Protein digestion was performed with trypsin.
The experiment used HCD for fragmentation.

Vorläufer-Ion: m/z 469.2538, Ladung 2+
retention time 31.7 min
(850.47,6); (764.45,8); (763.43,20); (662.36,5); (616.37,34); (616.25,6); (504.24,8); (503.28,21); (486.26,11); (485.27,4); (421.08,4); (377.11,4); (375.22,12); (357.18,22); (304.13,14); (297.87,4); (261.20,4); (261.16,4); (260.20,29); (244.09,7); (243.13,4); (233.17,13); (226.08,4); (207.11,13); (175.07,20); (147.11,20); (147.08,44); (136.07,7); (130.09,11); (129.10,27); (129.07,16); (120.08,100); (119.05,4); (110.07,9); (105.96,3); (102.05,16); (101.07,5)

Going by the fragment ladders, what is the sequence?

Precursor record: m/z 469.2538 | charge 2+ | neutral mass 936.493 Da.

The y series goes from the C-terminus, and its starting value is water plus a proton (19.018):
y1 147.11: +128.09 = K
y2 260.20: +113.09 = L/I
y3 375.22: +115.02 = D
y4 503.28: +128.06 = Q
y5 616.37: +113.09 = L/I
y6 763.43: +147.06 = F
y7 850.47: +87.04 = S
Intact peptide (MH+) less the final y ion: 87.03 = S

Spectrum assigned to SSFLQDLK (calc. 936.492 Da). Telling L from I takes more than these masses.

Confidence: firm, 99%
Interpreted peaks: 101.07 immonium Q, 120.08 immonium F, 129.10 y1-H2O, 130.09 y1-NH3, 147.08 a2, 147.11 y1, 175.07 b2, 233.17 int FL-CO, 244.09 int QD, 260.20 y2, 261.16 int FL, 304.13 b3-H2O, 357.18 int LQD, 375.22 y3, 485.27 y4-H2O, 486.26 y4-NH3, 503.28 y4, 504.24 int FLQD, 616.37 y5, 763.43 y6, 850.47 y7